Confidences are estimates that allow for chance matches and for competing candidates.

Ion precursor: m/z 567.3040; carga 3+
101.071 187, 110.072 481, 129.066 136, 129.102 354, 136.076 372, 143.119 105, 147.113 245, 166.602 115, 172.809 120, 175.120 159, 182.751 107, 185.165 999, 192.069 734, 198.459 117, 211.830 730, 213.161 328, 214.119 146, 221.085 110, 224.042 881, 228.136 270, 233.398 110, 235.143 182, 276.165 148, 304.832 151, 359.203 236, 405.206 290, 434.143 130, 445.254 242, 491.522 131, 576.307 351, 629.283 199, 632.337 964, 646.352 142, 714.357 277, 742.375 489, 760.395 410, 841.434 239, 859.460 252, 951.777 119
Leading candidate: DKQQEIVVQGAVETR
Confidence: near certain, 99%
Mass error: +0.1 ppm
Cleavages seen: 8 of 14
Protein: DNA-directed RNA polymerase subunit beta' (rpoC, P37871)
Location: 986-1000
Species: Bacillus subtilis
Precursor neutral mass: 1698.890 Da
Residues the ladder does not order: D1-E5, G10-V12
Interpreted peaks:
m/z 632.337: y6
m/z 742.375: b6
m/z 760.395: y7
m/z 405.206: y3
m/z 859.460: y8
m/z 841.434: b7
m/z 629.283: b5
m/z 101.071: imm Q
m/z 175.120: y1
m/z 276.165: y2

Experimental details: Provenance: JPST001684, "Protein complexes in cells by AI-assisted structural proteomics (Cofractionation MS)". Organism(s): Bacillus subtilis subsp. subtilis str. 168. The study maps protein–protein interactions in Bacillus subtilis by combining in-cell crosslinking MS, co-fractionation MS and AlphaFold-Multimer structure prediction. In this co-fractionation dataset, lysates of cells crosslinked in vivo with DSSO and of untreated cells (three replicates each) were separated by size exclusion chromatography and fractions analysed by label-free LC-MS/MS to compare co-elution profiles. Conditions of this sample: strain: 168. Peptides were produced with trypsin as the protease. The peptides were measured on Q Exactive.